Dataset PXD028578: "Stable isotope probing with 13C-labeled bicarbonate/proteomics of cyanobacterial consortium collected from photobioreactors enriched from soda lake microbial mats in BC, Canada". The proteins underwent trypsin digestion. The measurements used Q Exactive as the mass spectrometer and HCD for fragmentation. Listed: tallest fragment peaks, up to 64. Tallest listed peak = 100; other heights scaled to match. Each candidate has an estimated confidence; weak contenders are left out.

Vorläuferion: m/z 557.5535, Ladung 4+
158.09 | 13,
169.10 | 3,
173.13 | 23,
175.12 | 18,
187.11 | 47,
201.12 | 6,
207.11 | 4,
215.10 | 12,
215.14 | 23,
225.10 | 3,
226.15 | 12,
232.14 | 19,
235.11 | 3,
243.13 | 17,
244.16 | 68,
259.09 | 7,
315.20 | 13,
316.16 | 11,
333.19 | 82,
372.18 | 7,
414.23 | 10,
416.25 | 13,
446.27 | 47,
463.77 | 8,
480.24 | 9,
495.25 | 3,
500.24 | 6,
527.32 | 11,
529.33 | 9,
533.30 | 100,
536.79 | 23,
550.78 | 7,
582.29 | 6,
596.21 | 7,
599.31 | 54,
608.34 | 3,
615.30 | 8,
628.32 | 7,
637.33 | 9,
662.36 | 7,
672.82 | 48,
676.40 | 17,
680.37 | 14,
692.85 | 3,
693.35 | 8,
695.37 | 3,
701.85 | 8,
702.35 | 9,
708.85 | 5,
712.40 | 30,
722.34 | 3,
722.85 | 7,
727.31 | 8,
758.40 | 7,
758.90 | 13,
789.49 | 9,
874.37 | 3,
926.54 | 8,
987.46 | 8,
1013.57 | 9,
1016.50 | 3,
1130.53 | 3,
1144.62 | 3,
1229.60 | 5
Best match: NAKVDAILEEMSHLFLTAPK
Confidence: 90%
Chemical formula: C100H163N25O30S
Monoisotopic mass: 2226.1718 Da
Precursor mass error: +5.9 ppm
Bond coverage: 13 of 19
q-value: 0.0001
Neutral mass: 2226.185 Da
Order taken from the database: N1-A6, P19-K20
Peak identities: 244.16 is y2; 599.31 is b6; 712.40 is b7; 676.40 is y6; 315.20 is y3; 158.09 is a2; 416.25 is y4; 758.90 is y13(2+)+i; 226.15 is y2-H2O; 414.23 is int. AKVD; 529.33 is y5; 789.49 is y7; 702.35 is y12(2+)+i; 1013.57 is y9; 637.33 is y11(2+); 463.77 is y8(2+); 926.54 is y8; 701.85 is y12(2+); 628.32 is y11-H2O(2+); 758.40 is y13(2+); 372.18 is int. LEE; 582.29 is b6-NH3; 692.85 is y12-H2O(2+); 1144.62 is y10; 695.37 is b7-NH3